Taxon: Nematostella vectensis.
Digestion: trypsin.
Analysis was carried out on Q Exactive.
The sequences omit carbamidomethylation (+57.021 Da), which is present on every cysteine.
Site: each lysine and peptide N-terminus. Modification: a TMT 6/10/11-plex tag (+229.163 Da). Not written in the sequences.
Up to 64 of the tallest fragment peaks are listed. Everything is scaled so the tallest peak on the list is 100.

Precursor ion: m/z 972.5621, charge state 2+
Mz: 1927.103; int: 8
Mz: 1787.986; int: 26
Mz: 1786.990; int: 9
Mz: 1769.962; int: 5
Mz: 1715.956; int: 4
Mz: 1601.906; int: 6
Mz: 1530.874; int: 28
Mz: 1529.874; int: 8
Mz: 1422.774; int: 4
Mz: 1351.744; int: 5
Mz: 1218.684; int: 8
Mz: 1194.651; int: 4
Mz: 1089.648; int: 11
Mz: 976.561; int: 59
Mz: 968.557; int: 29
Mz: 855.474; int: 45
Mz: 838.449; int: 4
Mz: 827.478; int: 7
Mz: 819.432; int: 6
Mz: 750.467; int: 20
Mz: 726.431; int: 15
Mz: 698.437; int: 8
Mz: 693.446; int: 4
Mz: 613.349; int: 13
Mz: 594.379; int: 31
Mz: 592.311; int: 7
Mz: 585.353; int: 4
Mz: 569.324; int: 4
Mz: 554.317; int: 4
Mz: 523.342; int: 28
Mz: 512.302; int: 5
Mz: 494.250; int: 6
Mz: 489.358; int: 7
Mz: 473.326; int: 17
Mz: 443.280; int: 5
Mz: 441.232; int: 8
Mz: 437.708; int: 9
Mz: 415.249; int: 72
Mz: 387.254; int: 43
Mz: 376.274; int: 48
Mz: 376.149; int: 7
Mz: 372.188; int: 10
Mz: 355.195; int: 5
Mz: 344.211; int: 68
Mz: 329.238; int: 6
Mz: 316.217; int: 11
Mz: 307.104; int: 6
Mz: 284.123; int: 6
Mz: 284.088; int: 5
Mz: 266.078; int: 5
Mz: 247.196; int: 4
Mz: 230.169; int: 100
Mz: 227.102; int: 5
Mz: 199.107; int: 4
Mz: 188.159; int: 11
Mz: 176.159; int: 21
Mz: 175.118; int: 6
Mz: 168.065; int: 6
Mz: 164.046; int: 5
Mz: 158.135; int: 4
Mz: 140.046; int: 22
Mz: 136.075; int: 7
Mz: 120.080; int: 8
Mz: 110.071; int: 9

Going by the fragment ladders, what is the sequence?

The precursor ion at m/z 972.5621 carries charge 2+, so its neutral mass is 1943.110 Da.

From the C-terminus, the y series, with water plus one proton (19.018) as its origin:
y1 376.274: +357.256 = K(+229.16)
y2 523.342: +147.068 = F
y3 594.379: +71.037 = A
y4 693.446: +99.067 = V
y5 750.467: +57.021 = G
y7 976.561: +226.094 = a gap that could be E + P
y8 1089.648: +113.087 = L/I
y9 1218.684: +129.036 = E
y 1529.874: +311.190 = a gap, not read here
From the last y ion up to MH+: 414.24 = a gap that could be A + N, or G + Q, after taking off the terminal +229.16

Starting from a proton (1.007), the b series reads from the N-terminus:
b1 344.211: +343.204 = N with the terminal +229.16
b2 415.249: +71.038 = A
b3 512.302: +97.053 = P
b4 613.349: +101.047 = T
b5 726.431: +113.082 = L/I
b6 855.474: +129.043 = E
b7 968.557: +113.083 = L/I
b9 1194.651: +226.094 = a gap that could be E + P

Reading, N- to C-terminus: NAPTLEL(226.094 Da)GVAFK (unresolved stretches are given as masses). Leu and Ile weigh the same, so both are written L.

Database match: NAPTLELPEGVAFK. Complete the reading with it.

Gap 226.094 -> PE (226.095)
Peptide mass: 1943.113 Da (calculated).

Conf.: high
Annotated peaks: 120.080 is immonium F, 199.107 is internal PT, 227.102 is internal PE, 230.169 is cleaved tag, 284.123 is internal PEG, 316.217 is a1, 344.211 is b1, 376.274 is y1, 387.254 is a2, 415.249 is b2, 441.232 is internal PTLE, 512.302 is b3, 523.342 is y2, 554.317 is internal PTLEL, 585.353 is a4, 594.379 is y3, 613.349 is b4, 693.446 is y4, 698.437 is a5, 726.431 is b5, 750.467 is y5, 827.478 is a6, 838.449 is b6-NH3, 855.474 is b6, 968.557 is b7, 976.561 is y7, 1089.648 is y8, 1194.651 is b9, 1218.684 is y9, 1529.874 is y12